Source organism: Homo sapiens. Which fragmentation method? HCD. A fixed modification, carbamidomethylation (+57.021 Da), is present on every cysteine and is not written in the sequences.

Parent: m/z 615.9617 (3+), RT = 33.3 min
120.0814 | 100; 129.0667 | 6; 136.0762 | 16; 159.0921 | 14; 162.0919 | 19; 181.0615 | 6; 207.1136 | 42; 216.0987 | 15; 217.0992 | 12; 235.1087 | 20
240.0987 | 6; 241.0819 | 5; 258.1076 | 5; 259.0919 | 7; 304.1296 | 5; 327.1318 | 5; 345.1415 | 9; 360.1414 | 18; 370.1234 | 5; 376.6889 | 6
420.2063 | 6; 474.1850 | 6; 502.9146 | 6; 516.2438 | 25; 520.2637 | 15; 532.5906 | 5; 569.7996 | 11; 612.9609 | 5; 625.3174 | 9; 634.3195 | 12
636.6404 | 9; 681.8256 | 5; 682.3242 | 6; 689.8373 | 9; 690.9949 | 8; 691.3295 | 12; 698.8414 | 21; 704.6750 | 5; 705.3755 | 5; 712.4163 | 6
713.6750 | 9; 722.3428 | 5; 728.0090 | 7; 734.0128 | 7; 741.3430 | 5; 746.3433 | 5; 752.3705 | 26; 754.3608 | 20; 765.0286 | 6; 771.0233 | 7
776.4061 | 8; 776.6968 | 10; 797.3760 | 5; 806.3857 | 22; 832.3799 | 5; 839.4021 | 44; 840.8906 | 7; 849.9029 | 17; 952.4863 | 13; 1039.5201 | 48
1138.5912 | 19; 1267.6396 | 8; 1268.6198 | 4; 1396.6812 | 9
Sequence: FSSQEEVSLSHVRPED
Confidence: very strong, 99%
Molecular formula: C78H120N22O30
Theoretical neutral mass: 1844.8541 Da
Share of listed intensity explained: 74%
Bond coverage: 11 of 15
Protein: Transforming growth factor beta activator LRRC32 (LRRC32, Q14392)
Residues: 602-617
Species: Homo sapiens
Order taken from the database: S3-Q4, H11-V12, P14-D16
Ions assigned: 120.0814 F immonium, 207.1136 a2, 216.0987 internal-SQ, 217.0992 b2-H2O, 235.1087 b2, 240.0987 internal-QE-H2O, 241.0819 internal-EE-H2O, 258.1076 internal-QE, 259.0919 internal-EE, 304.1296 b3-H2O, 327.1318 internal-SQE-H2O, 345.1415 internal-SQE, 360.1414 y3, 376.6889 y6 2+, 420.2063 y7 2+, 474.1850 internal-SQEE, 516.2438 y4, 520.2637 y9 2+, 569.7996 y10 2+, 625.3174 y11-H2O 2+, 634.3195 y11 2+, 689.8373 y12-H2O 2+, 698.8414 y12 2+, 752.3705 y6, 754.3608 y13-NH3 2+, 797.3760 y14-H2O 2+, 806.3857 y14 2+, 839.4021 y7, 840.8906 y15-H2O 2+, 849.9029 y15 2+, 952.4863 y8, 1039.5201 y9, 1138.5912 y10, 1267.6396 y11, 1396.6812 y12